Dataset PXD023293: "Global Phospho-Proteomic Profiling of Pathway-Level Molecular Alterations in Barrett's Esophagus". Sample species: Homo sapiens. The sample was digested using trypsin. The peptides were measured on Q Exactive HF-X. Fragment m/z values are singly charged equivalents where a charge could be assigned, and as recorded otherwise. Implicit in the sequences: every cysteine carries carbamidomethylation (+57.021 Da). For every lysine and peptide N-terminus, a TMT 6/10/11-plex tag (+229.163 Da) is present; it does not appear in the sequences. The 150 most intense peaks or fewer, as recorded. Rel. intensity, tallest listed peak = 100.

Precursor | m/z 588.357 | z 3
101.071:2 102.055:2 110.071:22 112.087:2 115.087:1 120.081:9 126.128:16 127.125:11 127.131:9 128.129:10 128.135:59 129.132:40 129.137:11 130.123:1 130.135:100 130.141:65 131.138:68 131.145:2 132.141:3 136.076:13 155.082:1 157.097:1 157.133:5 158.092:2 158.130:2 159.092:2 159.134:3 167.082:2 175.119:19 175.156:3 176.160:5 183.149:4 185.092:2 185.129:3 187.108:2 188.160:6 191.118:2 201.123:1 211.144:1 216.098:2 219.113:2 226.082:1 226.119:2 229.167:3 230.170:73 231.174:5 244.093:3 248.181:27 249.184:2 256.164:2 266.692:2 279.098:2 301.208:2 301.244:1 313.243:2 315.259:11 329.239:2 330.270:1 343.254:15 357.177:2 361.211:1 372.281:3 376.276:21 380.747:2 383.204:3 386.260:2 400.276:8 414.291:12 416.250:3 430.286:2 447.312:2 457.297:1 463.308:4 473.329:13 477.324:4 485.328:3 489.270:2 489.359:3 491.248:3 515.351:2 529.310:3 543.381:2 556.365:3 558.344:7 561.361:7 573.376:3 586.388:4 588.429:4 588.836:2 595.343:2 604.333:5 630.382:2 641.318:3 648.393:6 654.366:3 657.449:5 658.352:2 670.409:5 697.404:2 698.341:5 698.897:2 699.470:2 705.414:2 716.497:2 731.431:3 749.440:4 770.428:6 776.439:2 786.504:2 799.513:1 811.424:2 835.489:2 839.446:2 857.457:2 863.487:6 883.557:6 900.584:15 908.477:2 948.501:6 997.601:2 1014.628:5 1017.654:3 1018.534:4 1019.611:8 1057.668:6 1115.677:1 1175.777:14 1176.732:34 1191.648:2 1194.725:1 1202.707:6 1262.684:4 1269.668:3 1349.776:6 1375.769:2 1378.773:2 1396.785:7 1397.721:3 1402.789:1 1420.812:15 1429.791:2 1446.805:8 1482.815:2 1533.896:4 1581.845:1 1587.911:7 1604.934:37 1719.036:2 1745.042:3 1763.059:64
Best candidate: IAFSTNPSLAKR
Posterior probability: 99%
Modifications: only the fixed ones; Calculated mass: 1762.0507 Da; Bond coverage: 9 of 11; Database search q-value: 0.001; Measured neutral mass: 1762.049 Da
Interpreted peaks:
130.135,tag reporter
230.170,intact tag
131.138,tag reporter
130.141,tag reporter
1763.059,parent
128.135,tag reporter
129.132,tag reporter
175.119,y1
126.128,tag reporter
900.584,y6
343.254,b1
1420.812,y11
414.291,b2
315.259,a1
127.125,tag reporter
129.137,tag reporter
128.129,tag reporter
120.081,imm. F
127.131,tag reporter
558.344,y8(2+)
561.361,b3
1202.707,y9
883.557,y6-NH3
863.487,b6
1349.776,y10
648.393,b4
231.174,intact tag+i
1014.628,y7
586.388,y3-NH3
749.440,b5
731.431,b5-H2O
132.141,tag reporter+i
515.351,y2-NH3
158.092,y1-NH3
699.470,y4-NH3
716.497,y4
835.489,a6
131.145,tag reporter
630.382,b4-H2O
266.692,y2(2+)
997.601,y7-NH3
112.087,imm. R-NH3
786.504,y5-NH3
1115.677,y8